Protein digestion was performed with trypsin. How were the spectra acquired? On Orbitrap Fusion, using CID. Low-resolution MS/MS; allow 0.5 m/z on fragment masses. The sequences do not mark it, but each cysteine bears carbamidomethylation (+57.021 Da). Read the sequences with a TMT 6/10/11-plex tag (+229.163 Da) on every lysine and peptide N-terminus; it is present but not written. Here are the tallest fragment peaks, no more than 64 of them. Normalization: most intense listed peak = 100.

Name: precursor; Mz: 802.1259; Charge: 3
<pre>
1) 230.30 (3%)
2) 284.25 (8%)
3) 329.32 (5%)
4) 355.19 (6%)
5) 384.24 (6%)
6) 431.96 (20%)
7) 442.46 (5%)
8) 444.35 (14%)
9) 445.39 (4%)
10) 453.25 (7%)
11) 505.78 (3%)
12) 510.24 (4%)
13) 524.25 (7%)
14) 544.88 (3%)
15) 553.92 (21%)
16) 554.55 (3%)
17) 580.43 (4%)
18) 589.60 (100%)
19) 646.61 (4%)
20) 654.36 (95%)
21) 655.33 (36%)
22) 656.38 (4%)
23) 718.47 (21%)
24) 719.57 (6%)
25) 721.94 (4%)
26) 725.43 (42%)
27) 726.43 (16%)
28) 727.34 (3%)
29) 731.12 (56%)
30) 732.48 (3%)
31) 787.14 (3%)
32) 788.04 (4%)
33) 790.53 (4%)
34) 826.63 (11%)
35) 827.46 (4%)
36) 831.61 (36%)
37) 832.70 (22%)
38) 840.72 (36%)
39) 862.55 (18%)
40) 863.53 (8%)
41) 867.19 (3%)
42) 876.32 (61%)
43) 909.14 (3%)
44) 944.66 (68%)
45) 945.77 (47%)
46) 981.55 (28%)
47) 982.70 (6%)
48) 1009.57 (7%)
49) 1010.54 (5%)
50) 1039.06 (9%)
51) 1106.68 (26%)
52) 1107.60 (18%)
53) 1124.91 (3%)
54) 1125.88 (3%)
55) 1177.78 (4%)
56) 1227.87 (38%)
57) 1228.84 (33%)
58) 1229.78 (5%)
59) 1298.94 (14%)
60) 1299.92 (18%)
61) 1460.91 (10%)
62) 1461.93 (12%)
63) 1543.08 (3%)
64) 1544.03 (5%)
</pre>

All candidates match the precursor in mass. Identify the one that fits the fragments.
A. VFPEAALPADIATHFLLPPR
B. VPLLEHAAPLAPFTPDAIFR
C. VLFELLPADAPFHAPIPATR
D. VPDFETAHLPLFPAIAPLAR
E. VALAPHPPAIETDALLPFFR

Candidate C. The counts of b and y ions that match are 4 for A, 4 for B, 27 for C, 3 for D and 5 for E.

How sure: confident
Assignments: y4 444.35, y6 654.36, y7 725.43, y8 862.55, y9 1009.57, y10 1106.68, y10^2 553.92, y11 1177.78, y11^2 589.60, y14 1460.91, y14^2 731.12, y19^2 1039.06, b1 329.32, b2 442.46, b4 718.47, b5 831.61, b6 944.66, b9 1227.87, b10 1298.94, b12 1543.08, b13^2 840.72, b14^2 876.32, y10-H2O^2 544.88, y11-H2O^2 580.43, y14-H2O^2 721.94, b14-H2O^2 867.19, y8^2 or y12^3 431.96, b16^2 or y18^2 981.55, y4 isotope 445.39, y6 isotope 655.33, b4 isotope 719.57, y7 isotope 726.43, b5 isotope 832.70, y8 isotope 863.53, b6 isotope 945.77, y9 isotope 1010.54, y10 isotope 1107.60, b9 isotope 1228.84